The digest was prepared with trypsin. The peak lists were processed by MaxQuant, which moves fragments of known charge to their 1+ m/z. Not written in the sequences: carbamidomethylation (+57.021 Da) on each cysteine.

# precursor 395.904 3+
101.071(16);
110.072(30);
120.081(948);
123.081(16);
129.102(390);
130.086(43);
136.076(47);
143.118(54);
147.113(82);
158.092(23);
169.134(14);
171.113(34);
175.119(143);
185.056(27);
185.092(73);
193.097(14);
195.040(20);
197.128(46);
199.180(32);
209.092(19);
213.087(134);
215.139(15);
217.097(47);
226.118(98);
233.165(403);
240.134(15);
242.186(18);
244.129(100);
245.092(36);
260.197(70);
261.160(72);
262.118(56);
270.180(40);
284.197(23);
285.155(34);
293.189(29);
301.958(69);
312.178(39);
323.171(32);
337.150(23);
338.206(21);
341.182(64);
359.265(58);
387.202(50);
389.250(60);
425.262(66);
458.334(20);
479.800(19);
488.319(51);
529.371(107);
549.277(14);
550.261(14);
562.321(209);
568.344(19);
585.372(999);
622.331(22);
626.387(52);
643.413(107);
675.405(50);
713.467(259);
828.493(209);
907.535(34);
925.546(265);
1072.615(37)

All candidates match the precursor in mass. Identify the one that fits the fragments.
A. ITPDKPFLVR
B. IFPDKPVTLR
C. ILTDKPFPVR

B fits best. b and y ions matched in the spectrum: 3 for A, 10 for B and 2 for C.

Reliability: 99%
Annotation: 120.081 is imm(F); 158.092 is y1-NH3; 169.134 is internal PV-CO; 175.119 is y1; 185.092 is internal PD-CO; 197.128 is internal PV; 213.087 is internal PD; 215.139 is internal TL; 233.165 is a2; 244.129 is internal DK; 261.160 is b2; 293.189 is y5++; 341.182 is b6-NH3++; 389.250 is y3; 488.319 is y4; 568.344 is y5-NH3; 585.372 is y5; 713.467 is y6; 828.493 is y7; 907.535 is y8-H2O; 925.546 is y8; 1072.615 is y9